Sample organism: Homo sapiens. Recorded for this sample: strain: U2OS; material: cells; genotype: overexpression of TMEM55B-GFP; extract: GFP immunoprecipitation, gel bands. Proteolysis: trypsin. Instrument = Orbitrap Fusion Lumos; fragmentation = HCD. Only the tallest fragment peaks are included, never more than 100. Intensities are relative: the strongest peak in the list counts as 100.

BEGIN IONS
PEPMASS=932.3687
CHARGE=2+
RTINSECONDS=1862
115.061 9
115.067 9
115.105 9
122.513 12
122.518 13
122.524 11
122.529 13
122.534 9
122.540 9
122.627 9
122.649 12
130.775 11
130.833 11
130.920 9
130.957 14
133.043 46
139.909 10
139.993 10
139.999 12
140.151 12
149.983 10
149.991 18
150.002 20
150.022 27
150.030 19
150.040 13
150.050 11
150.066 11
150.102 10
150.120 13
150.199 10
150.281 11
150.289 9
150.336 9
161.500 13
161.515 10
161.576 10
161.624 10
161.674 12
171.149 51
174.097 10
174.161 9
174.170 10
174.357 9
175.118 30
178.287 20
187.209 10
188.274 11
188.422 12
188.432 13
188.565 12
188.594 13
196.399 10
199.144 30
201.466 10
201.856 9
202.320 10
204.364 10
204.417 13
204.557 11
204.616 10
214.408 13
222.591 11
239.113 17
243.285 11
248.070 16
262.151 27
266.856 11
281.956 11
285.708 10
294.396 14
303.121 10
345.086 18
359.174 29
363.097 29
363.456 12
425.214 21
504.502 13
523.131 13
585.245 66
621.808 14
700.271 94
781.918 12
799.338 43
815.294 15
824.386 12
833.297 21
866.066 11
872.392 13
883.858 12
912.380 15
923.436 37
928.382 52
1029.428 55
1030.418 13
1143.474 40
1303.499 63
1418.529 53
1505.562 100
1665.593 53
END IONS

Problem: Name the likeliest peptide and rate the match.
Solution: VVC[+57.0215]SDC[+57.0215]NTEVDC[+57.0215]YSR (firm)

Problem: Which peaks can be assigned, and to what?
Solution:
* 175.118 = y1+
* 262.151 = y2+
* 425.214 = y3+
* 585.245 = y4+
* 700.271 = y5+
* 799.338 = y6+
* 928.382 = y7+
* 1029.428 = y8+
* 1143.474 = y9+
* 1303.499 = y10+
* 1418.529 = y11+
* 1505.562 = y12+
* 1665.593 = y13+
* 833.297 = y13++
* 199.144 = b2+
* 359.174 = b3+
* 171.149 = a2+
* 248.070 = internal C[+57.0215]S
* 345.086 = internal C[+57.0215]SD-H2O
* 363.097 = internal C[+57.0215]SD
* 133.043 = imm C(cam)

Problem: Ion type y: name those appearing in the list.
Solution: y1, y2, y3, y4, y5, y6, y7, y8, y9, y10, y11, y12 and y13.

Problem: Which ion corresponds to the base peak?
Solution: The ion observed at m/z 1505.562 is y12+. It represents the last 12 residues (SDCNTEVDCYSR), charge 1+.

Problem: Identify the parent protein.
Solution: Leucine-rich repeats and immunoglobulin-like domains protein 1 (LRIG1, Q96JA1), residues 929 to 943.